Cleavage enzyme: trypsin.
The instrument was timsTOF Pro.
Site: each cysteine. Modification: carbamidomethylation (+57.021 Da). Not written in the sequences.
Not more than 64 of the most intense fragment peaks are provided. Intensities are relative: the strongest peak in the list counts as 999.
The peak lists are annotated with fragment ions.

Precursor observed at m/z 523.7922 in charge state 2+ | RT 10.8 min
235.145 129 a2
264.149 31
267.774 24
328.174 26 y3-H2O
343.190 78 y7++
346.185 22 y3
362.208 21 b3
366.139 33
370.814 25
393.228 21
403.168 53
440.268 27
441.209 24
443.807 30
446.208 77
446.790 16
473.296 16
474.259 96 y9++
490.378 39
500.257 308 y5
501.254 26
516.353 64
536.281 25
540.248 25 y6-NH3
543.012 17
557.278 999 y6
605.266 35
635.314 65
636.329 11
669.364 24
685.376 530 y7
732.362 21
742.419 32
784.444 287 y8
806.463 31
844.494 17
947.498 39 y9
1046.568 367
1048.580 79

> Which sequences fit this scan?
VYVKGPGNGR (99%)